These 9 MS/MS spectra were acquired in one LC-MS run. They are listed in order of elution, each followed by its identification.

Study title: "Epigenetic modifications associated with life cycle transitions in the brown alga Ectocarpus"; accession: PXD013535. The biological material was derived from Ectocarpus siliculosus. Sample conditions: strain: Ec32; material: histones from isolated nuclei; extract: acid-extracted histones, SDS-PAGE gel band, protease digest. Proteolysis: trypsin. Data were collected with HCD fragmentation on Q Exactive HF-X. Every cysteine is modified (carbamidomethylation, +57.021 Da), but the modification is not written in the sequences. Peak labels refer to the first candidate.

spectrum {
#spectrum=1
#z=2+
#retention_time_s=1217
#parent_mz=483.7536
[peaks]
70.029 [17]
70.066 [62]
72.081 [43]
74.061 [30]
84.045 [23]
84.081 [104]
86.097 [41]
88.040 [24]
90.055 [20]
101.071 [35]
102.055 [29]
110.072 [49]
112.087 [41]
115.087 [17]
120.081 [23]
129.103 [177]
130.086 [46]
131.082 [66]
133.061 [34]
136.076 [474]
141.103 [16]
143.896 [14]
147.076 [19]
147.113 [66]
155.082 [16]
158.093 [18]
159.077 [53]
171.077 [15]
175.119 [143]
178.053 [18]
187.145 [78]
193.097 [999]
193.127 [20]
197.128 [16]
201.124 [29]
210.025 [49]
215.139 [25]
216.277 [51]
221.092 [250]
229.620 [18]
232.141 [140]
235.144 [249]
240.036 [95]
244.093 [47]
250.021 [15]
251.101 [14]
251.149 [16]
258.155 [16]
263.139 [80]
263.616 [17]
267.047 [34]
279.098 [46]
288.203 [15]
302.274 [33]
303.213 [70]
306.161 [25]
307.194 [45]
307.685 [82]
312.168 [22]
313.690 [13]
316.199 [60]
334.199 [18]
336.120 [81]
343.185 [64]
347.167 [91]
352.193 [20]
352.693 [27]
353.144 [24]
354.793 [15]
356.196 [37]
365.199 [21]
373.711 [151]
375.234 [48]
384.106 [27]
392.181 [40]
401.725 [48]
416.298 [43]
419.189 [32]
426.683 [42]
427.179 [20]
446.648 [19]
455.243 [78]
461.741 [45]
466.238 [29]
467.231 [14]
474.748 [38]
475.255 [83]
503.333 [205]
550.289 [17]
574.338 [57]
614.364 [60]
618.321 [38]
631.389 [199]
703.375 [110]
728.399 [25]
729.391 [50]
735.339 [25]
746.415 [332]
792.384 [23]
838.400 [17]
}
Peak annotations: 147.11 (y1), 303.21 (y2), 416.30 (y3), 503.33 (y4), 631.39 (y5), 316.20 (y5^2+), 746.42 (y6), 373.71 (y6^2+), 455.24 (y7^2+), 221.09 (b2), 336.12 (b3), 129.10 (y1-18), 130.09 (y1-17), 614.36 (y5-17), 307.19 (y5-18^2+), 307.69 (y5-17^2+), 728.40 (y6-18), 729.39 (y6-17), 365.20 (y6-17^2+), 193.10 (a2), 474.75 (precursor-18^2+), 201.12 (SI internal), 244.09 (DQ internal), 251.10 (YD-28 internal), 279.10 (YD internal), 84.05 (Imm-Q-17), 84.08 (Imm-K-17), 86.10 (Imm-L/I), 88.04 (Imm-D), 101.07 (Imm-Q), 112.09 (Imm-R-17), 136.08 (Imm-Y)
Best match: GYDQSIRK [0.99]
Order taken from the database: none

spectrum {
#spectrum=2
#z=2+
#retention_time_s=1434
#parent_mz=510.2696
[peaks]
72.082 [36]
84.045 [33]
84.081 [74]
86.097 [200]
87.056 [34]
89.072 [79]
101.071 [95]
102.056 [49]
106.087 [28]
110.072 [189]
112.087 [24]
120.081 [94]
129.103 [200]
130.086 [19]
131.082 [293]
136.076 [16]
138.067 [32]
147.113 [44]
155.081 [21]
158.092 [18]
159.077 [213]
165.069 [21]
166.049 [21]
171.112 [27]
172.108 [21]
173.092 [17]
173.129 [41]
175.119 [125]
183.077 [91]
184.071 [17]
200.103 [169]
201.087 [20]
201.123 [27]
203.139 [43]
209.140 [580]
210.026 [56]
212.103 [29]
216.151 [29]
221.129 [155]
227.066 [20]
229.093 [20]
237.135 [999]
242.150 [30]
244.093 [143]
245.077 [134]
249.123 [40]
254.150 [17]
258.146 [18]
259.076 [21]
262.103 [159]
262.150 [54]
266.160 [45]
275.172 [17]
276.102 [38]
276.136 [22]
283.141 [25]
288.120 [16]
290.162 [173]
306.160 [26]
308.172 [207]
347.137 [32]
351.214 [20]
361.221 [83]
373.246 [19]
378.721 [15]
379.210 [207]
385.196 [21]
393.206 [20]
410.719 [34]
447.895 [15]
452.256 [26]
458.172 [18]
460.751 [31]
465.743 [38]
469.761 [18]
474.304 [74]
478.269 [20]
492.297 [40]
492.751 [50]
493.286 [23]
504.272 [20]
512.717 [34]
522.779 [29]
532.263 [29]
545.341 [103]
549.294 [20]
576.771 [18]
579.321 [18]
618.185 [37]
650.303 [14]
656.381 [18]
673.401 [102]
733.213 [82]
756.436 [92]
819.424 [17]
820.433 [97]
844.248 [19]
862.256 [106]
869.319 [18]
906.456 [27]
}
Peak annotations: 175.12 (y1), 262.15 (y2), 361.22 (y3), 474.30 (y4), 545.34 (y5), 673.40 (y6), 820.43 (y7), 410.72 (y7^2+), 200.10 (b2), 347.14 (b3), 158.09 (y1-17), 656.38 (y6-17), 756.44 (y7-64), 378.72 (y7-64^2+), 465.74 (y8-18^2+), 183.08 (b2-17), 283.14 (b3-64), 458.17 (b4-17), 172.11 (a2), 478.27 (precursor-64^2+), 72.08 (Imm-V), 84.05 (Imm-Q-17), 86.10 (Imm-L/I), 101.07 (Imm-Q), 112.09 (Imm-R-17)
Best match: AQM[Oxidation]QAIVSR [0.99]
Order taken from the database: A1-Q2

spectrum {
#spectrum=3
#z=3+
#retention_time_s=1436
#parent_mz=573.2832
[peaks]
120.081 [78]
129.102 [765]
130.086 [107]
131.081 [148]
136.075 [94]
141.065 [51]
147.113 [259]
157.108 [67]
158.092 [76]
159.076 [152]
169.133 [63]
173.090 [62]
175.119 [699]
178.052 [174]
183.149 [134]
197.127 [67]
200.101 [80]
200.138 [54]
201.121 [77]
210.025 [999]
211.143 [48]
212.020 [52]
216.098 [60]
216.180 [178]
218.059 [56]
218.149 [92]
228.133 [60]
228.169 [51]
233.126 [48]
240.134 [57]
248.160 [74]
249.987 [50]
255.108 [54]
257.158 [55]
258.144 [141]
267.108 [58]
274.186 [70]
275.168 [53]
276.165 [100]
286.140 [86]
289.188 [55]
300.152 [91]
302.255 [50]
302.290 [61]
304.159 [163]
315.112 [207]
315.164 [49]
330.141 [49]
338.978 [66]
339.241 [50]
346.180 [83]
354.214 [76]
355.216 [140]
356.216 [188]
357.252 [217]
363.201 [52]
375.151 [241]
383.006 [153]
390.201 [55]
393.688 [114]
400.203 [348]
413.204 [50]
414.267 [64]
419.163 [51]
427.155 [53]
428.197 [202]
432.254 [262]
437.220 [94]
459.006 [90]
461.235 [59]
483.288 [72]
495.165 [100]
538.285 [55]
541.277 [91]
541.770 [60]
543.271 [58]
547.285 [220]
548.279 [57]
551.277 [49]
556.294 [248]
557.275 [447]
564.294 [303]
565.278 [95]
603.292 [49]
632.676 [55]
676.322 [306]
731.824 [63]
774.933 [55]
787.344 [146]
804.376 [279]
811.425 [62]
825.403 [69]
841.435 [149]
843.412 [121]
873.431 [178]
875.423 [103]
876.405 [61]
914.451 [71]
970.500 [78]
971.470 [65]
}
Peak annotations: 175.12 (y1), 274.19 (y2), 432.25 (y4), 547.29 (y5), 676.32 (y6), 804.38 (y7), 875.42 (y8), 228.17 (b2), 843.41 (b9), 914.45 (b10), 157.11 (y1-18), 158.09 (y1-17), 257.16 (y2-17), 787.34 (y7-17), 393.69 (y7-18^2+), 211.14 (b2-17), 825.40 (b9-18), 413.20 (b9-18^2+), 216.10 (GSA internal), 240.13 (GTV-18 internal), 258.14 (GTV internal), 286.14 (VAD internal), 300.15 (EVA internal)
Best match: VKEVADGGSAQEDGTVR [0.99]
Order taken from the database: V1-K2, E3-S9, G14-T15

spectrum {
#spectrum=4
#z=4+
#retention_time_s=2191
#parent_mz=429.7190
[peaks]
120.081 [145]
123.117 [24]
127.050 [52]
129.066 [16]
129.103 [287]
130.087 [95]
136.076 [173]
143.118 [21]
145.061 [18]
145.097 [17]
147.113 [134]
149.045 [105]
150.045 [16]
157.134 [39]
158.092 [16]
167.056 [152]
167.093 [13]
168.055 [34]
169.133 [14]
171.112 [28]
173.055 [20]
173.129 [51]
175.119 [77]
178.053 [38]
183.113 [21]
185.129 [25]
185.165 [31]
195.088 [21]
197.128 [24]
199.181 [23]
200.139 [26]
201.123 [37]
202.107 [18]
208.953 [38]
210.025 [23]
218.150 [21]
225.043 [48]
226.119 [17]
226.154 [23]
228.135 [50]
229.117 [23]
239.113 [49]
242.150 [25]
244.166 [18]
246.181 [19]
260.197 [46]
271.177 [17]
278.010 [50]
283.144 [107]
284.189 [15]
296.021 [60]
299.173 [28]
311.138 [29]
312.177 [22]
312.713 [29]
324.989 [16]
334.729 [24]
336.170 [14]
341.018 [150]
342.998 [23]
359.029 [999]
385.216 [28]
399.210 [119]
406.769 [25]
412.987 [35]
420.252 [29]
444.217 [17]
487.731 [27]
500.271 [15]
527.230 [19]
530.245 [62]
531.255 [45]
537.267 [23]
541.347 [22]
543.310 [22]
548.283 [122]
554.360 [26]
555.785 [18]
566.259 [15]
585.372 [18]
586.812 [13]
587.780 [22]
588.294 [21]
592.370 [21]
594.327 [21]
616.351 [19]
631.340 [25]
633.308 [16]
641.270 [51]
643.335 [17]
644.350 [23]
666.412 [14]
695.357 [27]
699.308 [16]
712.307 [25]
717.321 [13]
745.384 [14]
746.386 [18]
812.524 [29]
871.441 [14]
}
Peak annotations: 175.12 (y1), 312.18 (y2), 399.21 (y3), 530.25 (y4), 643.34 (y5), 871.44 (y7), 500.27 (y8^2+), 239.11 (b2), 717.32 (b6), 487.73 (b8^2+), 537.27 (b9^2+), 158.09 (y1-17), 699.31 (b6-18), 136.08 (Imm-Y)
Best match: THYESVKEVLMSHR [0.90]
Order taken from the database: T1-H2, Y3-V6

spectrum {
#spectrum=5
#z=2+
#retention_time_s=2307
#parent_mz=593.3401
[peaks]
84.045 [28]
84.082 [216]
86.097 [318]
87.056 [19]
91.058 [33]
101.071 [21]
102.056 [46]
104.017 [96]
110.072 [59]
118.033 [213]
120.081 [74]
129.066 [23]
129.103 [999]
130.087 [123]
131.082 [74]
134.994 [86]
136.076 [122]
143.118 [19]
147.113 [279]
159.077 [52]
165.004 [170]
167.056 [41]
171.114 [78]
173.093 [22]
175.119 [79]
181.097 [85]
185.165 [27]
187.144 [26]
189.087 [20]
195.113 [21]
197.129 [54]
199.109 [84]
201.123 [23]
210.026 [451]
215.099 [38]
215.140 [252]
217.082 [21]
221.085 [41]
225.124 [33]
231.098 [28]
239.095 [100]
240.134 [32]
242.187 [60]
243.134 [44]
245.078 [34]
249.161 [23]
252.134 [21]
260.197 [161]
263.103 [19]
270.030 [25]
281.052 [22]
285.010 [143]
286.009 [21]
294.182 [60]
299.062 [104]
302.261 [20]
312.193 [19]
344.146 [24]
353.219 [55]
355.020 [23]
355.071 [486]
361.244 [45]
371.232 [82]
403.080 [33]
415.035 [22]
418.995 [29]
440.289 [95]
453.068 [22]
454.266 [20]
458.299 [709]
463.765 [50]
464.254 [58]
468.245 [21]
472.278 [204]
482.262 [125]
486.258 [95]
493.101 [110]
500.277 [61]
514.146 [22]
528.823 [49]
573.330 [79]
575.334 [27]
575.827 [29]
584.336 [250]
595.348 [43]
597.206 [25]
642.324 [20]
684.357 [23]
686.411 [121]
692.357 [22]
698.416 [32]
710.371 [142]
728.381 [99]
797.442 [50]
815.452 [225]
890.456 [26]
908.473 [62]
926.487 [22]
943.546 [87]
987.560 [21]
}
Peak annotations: 147.11 (y1), 260.20 (y2), 361.24 (y3), 458.30 (y4), 573.33 (y5), 686.41 (y6), 815.45 (y7), 943.55 (y8), 472.28 (y8^2+), 528.82 (y9^2+), 243.13 (b2), 371.23 (b3), 500.28 (b4), 728.38 (b6), 926.49 (b8), 129.10 (y1-18), 130.09 (y1-17), 242.19 (y2-18), 440.29 (y4-18), 797.44 (y7-18), 463.77 (y8-17^2+), 225.12 (b2-18), 353.22 (b3-18), 482.26 (b4-18), 595.35 (b5-18), 710.37 (b6-18), 908.47 (b8-18), 102.06 (a1), 215.14 (a2), 584.34 (precursor-18^2+), 171.11 (PT-28 internal), 181.10 (PT-18 internal), 199.11 (PT internal), 294.18 (PTI-18 internal), 312.19 (PTI internal), 486.26 (KEID internal), 84.05 (Imm-E-18), 84.08 (Imm-K-17), 86.10 (Imm-L/I)
Best match: ELKEIDPTIK [0.99]
Order taken from the database: none

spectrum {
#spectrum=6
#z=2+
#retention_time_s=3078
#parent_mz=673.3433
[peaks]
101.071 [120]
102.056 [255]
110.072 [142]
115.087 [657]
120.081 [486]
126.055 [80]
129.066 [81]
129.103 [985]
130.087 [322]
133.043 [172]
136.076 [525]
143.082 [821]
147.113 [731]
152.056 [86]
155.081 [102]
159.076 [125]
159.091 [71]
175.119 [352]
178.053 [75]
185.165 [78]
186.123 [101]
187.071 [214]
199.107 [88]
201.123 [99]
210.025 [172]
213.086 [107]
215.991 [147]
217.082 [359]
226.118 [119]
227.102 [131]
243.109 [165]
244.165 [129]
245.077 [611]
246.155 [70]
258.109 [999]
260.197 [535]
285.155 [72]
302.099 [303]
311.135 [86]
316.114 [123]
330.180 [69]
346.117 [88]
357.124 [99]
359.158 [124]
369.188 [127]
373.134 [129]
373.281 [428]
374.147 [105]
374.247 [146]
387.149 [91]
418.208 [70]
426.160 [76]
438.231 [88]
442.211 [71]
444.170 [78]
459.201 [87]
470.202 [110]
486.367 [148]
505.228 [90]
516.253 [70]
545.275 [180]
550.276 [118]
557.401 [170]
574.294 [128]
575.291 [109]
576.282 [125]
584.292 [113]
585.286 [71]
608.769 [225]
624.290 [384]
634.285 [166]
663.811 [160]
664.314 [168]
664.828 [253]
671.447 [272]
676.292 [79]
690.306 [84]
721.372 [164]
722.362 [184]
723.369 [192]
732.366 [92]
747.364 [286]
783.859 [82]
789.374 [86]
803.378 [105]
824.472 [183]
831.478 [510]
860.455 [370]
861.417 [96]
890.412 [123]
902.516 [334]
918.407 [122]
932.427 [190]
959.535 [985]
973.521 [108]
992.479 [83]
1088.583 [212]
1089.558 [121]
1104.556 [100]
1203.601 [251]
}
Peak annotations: 147.11 (y1), 260.20 (y2), 373.28 (y3), 486.37 (y4), 557.40 (y5), 671.45 (y6), 831.48 (y7), 902.52 (y8), 959.54 (y9), 1088.58 (y10), 1203.60 (y11), 143.08 (b2), 258.11 (b3), 387.15 (b4), 444.17 (b5), 129.10 (y1-18), 130.09 (y1-17), 426.16 (b5-18), 115.09 (a2), 359.16 (a4), 664.83 (precursor-17^2+), 302.10 (DEG internal), 316.11 (ADE internal), 346.12 (ACN internal), 373.13 (ADEG internal), 459.20 (CNAL internal), 102.06 (Imm-E), 133.04 (Imm-C(cam))
Best match: AADEGACNALLLK [0.99]
Order taken from the database: none

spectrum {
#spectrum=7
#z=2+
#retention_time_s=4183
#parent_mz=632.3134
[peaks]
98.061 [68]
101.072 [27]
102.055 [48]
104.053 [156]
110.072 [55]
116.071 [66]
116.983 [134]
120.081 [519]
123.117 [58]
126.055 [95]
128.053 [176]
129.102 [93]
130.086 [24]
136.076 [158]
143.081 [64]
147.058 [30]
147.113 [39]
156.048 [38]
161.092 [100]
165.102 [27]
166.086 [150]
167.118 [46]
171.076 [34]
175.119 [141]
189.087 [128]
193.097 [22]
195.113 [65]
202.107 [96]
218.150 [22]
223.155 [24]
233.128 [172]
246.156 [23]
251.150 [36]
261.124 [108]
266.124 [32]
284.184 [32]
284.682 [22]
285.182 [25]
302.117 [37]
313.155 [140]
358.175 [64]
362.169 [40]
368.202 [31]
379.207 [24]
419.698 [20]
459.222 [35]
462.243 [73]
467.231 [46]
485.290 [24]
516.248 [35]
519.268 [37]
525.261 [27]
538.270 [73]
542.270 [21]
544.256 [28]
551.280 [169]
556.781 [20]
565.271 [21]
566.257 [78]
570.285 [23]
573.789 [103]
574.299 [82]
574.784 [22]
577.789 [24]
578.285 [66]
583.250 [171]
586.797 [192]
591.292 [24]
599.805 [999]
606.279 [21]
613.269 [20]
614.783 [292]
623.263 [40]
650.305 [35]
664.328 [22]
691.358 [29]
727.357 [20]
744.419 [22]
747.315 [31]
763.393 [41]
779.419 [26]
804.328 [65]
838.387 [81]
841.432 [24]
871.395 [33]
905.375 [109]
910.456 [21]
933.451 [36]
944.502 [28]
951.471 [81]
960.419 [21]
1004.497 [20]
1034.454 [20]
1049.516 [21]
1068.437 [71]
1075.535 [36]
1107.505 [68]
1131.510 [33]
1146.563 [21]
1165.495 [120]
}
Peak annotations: 166.09 (y1), 313.16 (y2), 691.36 (y5), 944.50 (y8), 1075.54 (y9), 538.27 (y9^2+), 189.09 (b2), 838.39 (b8), 419.70 (b8^2+), 951.47 (b9), 171.08 (b2-18), 302.12 (b3-18), 467.23 (b9-18^2+), 161.09 (a2), 379.21 (HQI internal), 462.24 (PVHQ internal), 101.07 (Imm-Q), 104.05 (Imm-M), 110.07 (Imm-H), 120.08 (Imm-F)
Best match: STMGPVHQIFF [0.99]
Order taken from the database: S1-T2, G4-V6, H7-Q8

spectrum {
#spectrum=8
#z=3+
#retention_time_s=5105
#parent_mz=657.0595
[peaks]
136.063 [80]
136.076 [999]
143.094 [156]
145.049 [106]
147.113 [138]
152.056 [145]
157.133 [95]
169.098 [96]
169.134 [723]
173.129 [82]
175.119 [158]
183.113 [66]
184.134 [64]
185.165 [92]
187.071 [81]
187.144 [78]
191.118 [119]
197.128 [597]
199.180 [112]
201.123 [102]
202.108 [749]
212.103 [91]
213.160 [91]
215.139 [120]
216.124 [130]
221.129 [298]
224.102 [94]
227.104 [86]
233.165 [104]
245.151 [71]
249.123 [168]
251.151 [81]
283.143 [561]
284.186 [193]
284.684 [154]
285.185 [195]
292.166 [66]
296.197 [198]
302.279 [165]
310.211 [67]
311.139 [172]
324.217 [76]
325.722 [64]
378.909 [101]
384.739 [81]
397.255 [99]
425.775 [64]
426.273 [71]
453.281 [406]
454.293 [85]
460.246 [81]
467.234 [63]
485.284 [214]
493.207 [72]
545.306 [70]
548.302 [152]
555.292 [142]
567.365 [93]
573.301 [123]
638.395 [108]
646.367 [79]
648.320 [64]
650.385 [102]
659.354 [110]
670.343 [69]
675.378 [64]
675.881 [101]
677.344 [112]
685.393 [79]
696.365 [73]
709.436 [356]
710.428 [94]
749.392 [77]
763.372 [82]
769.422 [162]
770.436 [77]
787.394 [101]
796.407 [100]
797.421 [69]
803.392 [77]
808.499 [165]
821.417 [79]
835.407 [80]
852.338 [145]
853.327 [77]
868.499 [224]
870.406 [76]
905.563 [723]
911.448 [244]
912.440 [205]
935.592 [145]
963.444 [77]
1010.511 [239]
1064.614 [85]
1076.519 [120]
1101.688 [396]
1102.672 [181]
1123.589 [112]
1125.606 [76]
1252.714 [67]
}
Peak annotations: 147.11 (y1), 397.26 (y3), 638.40 (y6), 709.44 (y7), 808.50 (y8), 905.56 (y9), 453.28 (y9^2+), 1101.69 (y11), 573.30 (b6), 670.34 (b7), 769.42 (b8), 868.50 (b9), 1064.61 (b11), 555.29 (b6-18), 191.12 (a2), 545.31 (a6), 296.20 (PVV internal), 310.21 (LPV internal)
Best match: AFGPSLPVVPVPVAGALHLK [0.99]
Order taken from the database: A1-L6, P10-V11, G15-L17, H18-L19

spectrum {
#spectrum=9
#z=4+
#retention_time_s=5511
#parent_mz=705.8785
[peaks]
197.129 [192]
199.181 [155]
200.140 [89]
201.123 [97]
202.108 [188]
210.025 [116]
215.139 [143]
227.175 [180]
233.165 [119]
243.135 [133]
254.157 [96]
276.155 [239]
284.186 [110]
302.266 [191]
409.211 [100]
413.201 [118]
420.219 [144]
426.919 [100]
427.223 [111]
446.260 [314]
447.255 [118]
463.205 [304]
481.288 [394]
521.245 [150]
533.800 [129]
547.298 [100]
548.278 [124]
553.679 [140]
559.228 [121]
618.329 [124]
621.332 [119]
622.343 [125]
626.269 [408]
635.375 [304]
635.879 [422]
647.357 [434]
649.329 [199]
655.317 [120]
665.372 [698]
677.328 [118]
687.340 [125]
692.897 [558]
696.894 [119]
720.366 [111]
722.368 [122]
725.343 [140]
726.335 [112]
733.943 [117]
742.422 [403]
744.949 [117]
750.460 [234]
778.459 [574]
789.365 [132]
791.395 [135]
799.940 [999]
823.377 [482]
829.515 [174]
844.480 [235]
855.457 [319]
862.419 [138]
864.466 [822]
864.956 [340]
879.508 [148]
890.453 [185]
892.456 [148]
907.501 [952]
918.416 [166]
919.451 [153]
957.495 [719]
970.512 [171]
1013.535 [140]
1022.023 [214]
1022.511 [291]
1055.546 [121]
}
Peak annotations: 276.16 (y2), 446.26 (y4), 635.38 (y12^2+), 692.90 (y13^2+), 742.42 (y14^2+), 799.94 (y15^2+), 864.47 (y16^2+), 957.50 (y17^2+), 1022.02 (y18^2+), 481.29 (b4), 665.37 (b6), 778.46 (b7), 907.50 (b8), 547.30 (b9^2+), 855.46 (y16-18^2+), 647.36 (b6-18), 750.46 (a7), 879.51 (a8), 197.13 (PV internal), 199.18 (LL-28 internal), 201.12 (SI internal), 215.14 (IE-28 internal), 227.18 (LL internal), 243.14 (IE internal), 635.88 (y12^2+ isotope)
Best match: QRPVPSIEWEDVDGAVDRLLVGLEK [0.90]
Order taken from the database: Q1-V4, P5-S6, G14-V21, G22-L23, E24-K25